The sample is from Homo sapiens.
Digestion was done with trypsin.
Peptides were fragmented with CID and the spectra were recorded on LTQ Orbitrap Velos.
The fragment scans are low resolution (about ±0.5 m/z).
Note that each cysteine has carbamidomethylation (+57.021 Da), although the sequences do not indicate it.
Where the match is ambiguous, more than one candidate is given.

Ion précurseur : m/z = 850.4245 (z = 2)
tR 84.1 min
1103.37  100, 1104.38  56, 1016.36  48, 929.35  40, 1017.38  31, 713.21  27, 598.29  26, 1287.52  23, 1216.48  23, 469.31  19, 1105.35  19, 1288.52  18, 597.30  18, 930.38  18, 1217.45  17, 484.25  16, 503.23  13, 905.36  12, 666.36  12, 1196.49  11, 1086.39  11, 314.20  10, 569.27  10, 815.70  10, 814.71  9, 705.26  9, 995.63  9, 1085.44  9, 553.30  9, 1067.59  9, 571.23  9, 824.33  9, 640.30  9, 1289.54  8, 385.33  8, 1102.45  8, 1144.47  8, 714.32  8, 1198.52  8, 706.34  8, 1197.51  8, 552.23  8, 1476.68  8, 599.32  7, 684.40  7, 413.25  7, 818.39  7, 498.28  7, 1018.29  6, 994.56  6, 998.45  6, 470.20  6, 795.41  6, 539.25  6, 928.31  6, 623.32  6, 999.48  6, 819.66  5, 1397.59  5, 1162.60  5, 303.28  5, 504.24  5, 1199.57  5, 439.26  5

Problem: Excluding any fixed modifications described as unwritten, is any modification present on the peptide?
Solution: Yes; a heavy SILAC label on R16.

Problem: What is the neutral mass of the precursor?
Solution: The expression (m/z − 1.00728) × 2 evaluates to 1698.834 Da.

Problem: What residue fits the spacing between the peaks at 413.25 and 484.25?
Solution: The two peaks differ by 71.00; this matches alanine (A), residue mass 71.04.

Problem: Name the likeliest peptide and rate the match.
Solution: AELVAISSSEDEGNLR(+10)
Certainty: secure, 99%

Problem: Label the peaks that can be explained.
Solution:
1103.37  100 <y(10)>, 1104.38  56 <y(10) isotope>, 1016.36  48 <y(9)>, 929.35  40 <y(8)>, 1017.38  31 <y(9) isotope>, 713.21  27 <y(6)>, 598.29  26 <y(5)>, 1287.52  23 <y(12)>, 1216.48  23 <y(11)>, 469.31  19 <y(4)>, 1105.35  19 <?>, 1288.52  18 <?>, 597.30  18 <b(6)>, 930.38  18 <y(8) isotope>, 1217.45  17 <y(11) isotope>, 484.25  16 <b(5)>, 503.23  13 <?>, 905.36  12 <?>, 666.36  12 <b(7)-H2O>, 1196.49  11 <?>, 1086.39  11 <y(10)-NH3>, 314.20  10 <b(3)>, 569.27  10 <a(6)>, 815.70  10 <?>, 814.71  9 <?>, 705.26  9 <?>, 995.63  9 <?>, 1085.44  9 <y(10)-H2O>, 553.30  9 <?>, 1067.59  9 <?>, 571.23  9 <?>, 824.33  9 <y(7)-H2O>, 640.30  9 <?>, 1289.54  8 <?>, 385.33  8 <?>, 1102.45  8 <b(11)>, 1144.47  8 <?>, 714.32  8 <y(6) isotope>, 1198.52  8 <y(11)-H2O>, 706.34  8 <?>, 1197.51  8 <?>, 552.23  8 <y(10) 2+>, 1476.68  8 <?>, 599.32  7 <y(5) isotope>, 684.40  7 <b(7)>, 413.25  7 <b(4)>, 818.39  7 <?>, 498.28  7 <?>, 1018.29  6 <?>, 994.56  6 <?>, 998.45  6 <y(9)-H2O>, 470.20  6 <y(4) isotope>, 795.41  6 <?>, 539.25  6 <?>, 928.31  6 <?>, 623.32  6 <?>, 999.48  6 <?>, 819.66  5 <?>, 1397.59  5 <?>, 1162.60  5 <?>, 303.28  5 <?>, 504.24  5 <?>, 1199.57  5 <?>, 439.26  5 <?>

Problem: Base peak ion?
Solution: The identity of the m/z 1103.37 peak is y(10): the last 10 residues (SSSEDEGNLR), charge 1+.

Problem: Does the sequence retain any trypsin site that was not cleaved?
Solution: Count: 0.

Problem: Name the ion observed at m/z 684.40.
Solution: At m/z 684.40 the ion is b(7), which denotes the first 7 residues (AELVAIS), charge 1+.

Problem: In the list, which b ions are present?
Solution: b3, b4, b5, b6, b7 and b11.